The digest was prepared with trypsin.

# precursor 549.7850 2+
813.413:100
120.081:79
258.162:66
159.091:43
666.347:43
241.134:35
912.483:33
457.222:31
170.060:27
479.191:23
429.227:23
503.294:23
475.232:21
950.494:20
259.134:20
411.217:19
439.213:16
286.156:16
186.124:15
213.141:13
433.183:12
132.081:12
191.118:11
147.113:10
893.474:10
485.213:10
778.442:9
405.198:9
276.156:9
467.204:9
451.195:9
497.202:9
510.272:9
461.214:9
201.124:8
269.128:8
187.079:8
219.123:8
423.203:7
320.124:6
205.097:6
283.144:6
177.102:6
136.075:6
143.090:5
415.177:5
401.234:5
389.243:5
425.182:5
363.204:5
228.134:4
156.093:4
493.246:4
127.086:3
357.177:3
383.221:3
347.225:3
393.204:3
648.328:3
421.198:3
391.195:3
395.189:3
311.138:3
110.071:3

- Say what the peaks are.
  147.113 -> y1 +K; 276.156 -> y2 +E; 389.243 -> y3 +L; 666.347 -> y6 +YGG; 813.413 -> y7 +F; 912.483 -> y8 +V; 286.156 -> b2 +WV; 258.162 -> a2; 228.134 -> int GGL; 283.144 -> int FY-CO; 311.138 -> int FY; 357.177 -> int GGLE; 391.195 -> int YGGL; 425.182 -> int FYGG; 120.081 -> F immonium; 136.075 -> Y immonium; 159.091 -> W immonium

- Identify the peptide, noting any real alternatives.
  WVFYGGLEK [0.99]

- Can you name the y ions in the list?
  y1, y2, y3, y6, y7 and y8.